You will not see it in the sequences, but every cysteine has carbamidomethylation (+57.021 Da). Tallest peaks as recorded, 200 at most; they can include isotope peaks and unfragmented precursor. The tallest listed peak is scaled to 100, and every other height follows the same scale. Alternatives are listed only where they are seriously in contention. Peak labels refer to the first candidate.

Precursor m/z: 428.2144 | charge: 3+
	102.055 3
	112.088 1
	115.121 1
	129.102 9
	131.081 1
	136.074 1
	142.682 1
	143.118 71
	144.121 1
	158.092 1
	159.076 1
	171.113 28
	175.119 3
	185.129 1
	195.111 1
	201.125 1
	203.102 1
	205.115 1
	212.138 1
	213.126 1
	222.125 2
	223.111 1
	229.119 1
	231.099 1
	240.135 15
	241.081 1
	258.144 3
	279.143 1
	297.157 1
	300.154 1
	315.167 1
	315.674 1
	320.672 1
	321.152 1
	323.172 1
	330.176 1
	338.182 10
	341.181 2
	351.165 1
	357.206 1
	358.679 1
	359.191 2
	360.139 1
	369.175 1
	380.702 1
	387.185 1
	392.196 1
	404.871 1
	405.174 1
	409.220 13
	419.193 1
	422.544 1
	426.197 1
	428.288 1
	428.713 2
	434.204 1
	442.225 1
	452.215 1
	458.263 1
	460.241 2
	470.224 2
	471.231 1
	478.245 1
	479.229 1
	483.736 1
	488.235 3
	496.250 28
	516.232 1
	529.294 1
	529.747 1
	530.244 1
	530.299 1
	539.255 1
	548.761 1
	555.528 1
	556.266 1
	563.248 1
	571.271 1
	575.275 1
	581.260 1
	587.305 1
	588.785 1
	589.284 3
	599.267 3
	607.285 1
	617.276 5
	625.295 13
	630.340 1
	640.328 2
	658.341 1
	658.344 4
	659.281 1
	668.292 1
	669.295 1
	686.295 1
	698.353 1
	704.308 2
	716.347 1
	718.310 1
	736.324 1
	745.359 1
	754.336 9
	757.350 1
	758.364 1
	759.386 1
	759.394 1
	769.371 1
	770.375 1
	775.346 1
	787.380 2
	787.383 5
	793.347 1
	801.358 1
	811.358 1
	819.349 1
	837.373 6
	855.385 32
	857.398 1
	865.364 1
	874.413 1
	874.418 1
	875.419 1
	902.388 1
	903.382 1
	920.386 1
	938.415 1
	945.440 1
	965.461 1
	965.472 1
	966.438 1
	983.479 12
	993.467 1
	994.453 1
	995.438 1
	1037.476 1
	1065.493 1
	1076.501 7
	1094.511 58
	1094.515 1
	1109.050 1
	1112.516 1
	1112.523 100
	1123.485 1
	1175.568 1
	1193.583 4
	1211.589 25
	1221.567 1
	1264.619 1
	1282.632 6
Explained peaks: 175.12 y_1; 338.18 y_2; 409.22 y_3; 205.12 y_3^2; 496.25 y_4; 625.30 y_5; 754.34 y_6; 855.39 y_7; 983.48 y_8; 1112.52 y_9; 1211.59 y_10; 171.11 b_2; 300.15 b_3; 529.29 b_5; 658.34 b_6; 787.38 b_7; 874.41 b_8; 158.09 y_1-NH3; 321.15 y_2-NH3; 392.20 y_3-NH3; 478.25 y_4-H2O; 479.23 y_4-NH3; 607.29 y_5-H2O; 736.32 y_6-H2O; 837.37 y_7-H2O; 419.19 y_7-H2O^2; 965.47 y_8-H2O; 1094.51 y_9-H2O; 1193.58 y_10-H2O; 640.33 b_6-H2O; 320.67 b_6-H2O^2; 769.37 b_7-H2O; 143.12 a_2; 759.39 a_7; 1282.63 prec; 131.08 internal SA-CO; 159.08 internal SA; 201.13 internal VE-CO; 203.10 internal TE-CO; 229.12 internal VE; 231.10 internal TE; 240.14 internal EK-H2O; 258.14 internal EK; 341.18 internal EKT-H2O; 359.19 internal EKT; 360.14 internal TEE; 458.26 internal VEKT; 488.24 internal EKTE; 102.06 imm(E); 112.09 imm(R-NH3); 136.07 imm(Y); 144.12 a_2 iso1; 770.38 b_7-H2O iso1; 875.42 b_8 iso1
Putative peptide: AVEKTEESAYR
Confidence: 99%
Monoisotopic mass: 1281.6201 Da; Matched intensity: 87%; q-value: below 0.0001; Order not fixed by the main ion series: none

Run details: Cleavage enzyme: trypsin. The experiment used TripleTOF 6600+ as its mass spectrometer.